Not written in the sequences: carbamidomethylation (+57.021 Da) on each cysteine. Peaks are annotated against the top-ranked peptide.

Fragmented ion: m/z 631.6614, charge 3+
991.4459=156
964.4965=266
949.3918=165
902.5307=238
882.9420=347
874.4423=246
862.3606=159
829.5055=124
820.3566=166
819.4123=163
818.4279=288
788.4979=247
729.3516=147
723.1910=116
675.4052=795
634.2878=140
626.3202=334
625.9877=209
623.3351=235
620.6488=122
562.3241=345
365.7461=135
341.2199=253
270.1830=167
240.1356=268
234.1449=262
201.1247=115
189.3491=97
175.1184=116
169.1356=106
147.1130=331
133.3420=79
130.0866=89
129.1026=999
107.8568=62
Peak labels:
147.1130 → y1
234.1449 → y2
562.3241 → y5
675.4052 → y6
788.4979 → y7
902.5307 → y8
818.4279 → y14^2
882.9420 → y15^2
991.4459 → b8
129.1026 → y1-H2O
130.0866 → y1-NH3
240.1356 → b2-H2O
625.9877 → precursor-NH3^3
201.1247 → int LS
341.2199 → int NII
626.3202 → precursor-NH3^3 M+1
Top candidate: KEMTN(deam)EEKNIITNLSK - leaning; else KEMTNEEKN(deam)IITNLSK - doubtful
The site of the modification is ambiguous.
From protein: DNA topoisomerase 1 (TOP1, P11387)
Residues: 284-299

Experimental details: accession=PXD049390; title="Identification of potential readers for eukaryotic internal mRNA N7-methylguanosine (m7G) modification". Organism: Homo sapiens. Sample details: strain: HepG2; material: cell lysate; extract: biotinylated RNA probe streptavidin pull-down; fraction: gel band 03. Digested with trypsin. The experiment used Orbitrap Fusion Lumos as its mass spectrometer.